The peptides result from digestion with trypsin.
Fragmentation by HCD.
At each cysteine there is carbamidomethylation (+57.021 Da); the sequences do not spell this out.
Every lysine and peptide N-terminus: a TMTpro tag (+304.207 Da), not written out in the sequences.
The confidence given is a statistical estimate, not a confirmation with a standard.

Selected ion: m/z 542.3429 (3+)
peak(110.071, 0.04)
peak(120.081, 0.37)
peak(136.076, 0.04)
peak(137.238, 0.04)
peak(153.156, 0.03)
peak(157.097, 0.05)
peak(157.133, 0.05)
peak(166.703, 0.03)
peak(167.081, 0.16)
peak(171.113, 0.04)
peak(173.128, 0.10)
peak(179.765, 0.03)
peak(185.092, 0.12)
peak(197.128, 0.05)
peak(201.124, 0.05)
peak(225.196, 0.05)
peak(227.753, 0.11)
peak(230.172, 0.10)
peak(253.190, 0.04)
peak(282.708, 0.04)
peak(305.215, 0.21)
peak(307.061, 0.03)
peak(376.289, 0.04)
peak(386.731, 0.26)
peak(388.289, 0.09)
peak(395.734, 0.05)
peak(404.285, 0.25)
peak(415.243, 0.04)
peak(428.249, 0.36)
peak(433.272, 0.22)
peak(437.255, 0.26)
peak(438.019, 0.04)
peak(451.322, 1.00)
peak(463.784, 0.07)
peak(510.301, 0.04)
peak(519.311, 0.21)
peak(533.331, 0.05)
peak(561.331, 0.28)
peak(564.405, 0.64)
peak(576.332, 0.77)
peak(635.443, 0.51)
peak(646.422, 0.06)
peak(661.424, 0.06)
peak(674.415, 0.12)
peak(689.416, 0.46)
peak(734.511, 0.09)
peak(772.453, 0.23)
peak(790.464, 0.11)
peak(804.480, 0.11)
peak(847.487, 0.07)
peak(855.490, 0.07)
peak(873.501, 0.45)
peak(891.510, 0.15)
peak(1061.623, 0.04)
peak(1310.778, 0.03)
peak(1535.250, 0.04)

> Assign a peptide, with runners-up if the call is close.
VN[Deamidated]GLTTVALK (prob. 0.99)

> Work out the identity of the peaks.
- 171.113: int. GL
- 173.128: int. TV-28
- 201.124: int. TV
- 282.708: y2^2+
- 305.215: whole tag
- 376.289: a1
- 404.285: b1
- 451.322: y1
- 519.311: b2
- 564.405: y2
- 576.332: b3
- 635.443: y3
- 661.424: a4
- 689.416: b4
- 734.511: y4
- 772.453: b5-18
- 790.464: b5
- 873.501: b6-18
- 891.510: b6
- 1061.623: b8

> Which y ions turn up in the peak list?
y1, y2, y3 and y4.

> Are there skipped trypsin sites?
None present.

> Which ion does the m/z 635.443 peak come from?
Peak m/z 635.443 -> y3: the last 3 residues (ALK), charge 1+.

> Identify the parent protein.
Transcriptional repressor p66-alpha (GATAD2A, Q86YP4), residues 117 to 126.